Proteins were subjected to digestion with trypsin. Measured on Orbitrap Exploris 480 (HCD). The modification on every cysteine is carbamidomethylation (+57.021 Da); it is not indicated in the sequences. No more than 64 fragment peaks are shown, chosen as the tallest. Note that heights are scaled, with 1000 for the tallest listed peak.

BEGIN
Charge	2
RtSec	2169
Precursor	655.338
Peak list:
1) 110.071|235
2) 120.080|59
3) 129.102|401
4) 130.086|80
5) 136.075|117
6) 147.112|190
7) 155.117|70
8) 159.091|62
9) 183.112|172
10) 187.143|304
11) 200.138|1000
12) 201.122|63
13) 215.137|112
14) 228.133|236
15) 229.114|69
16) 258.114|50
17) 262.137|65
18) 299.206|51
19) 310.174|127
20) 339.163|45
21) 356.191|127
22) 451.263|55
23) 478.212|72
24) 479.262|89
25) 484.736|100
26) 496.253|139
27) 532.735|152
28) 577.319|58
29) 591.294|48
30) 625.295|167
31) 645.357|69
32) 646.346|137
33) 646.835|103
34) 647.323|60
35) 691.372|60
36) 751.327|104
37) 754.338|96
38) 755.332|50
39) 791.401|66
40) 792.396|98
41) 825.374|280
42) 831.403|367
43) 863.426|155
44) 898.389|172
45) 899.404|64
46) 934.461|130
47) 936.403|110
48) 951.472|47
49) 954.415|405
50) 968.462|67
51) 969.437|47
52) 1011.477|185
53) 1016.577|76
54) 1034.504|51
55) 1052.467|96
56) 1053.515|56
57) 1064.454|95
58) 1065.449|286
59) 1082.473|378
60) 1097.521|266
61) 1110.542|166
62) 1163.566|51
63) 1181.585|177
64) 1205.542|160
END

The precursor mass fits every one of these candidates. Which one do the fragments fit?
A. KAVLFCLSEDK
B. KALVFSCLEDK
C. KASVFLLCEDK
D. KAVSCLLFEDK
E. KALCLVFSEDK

A (KAVLFCLSEDK). Count the b and y ions that match: 12 for A, 9 for B, 7 for C, 9 for D and 9 for E.

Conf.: 90%
Peak assignments: imm(F) (120.080), y1-H2O (129.102), y1-NH3 (130.086), y1 (147.112), b2-NH3 (183.112), b2 (200.138), y2 (262.137), b3 (299.206), y4 (478.212), y5 (591.294), parent-H2O^2+ (646.346), parent-NH3^2+ (646.835), y6 (751.327), y7 (898.389), y8 (1011.477), y9 (1110.542), b10 (1163.566), y10 (1181.585)
Likely also present: NLQEAEEWYK, charge 2, m/z 655.30; its peaks: b2 (228.133), y2 (310.174), b3 (356.191), y3 (496.253), y4 (625.295), y5 (754.338), y6 (825.374), y7 (954.415), y8 (1082.473)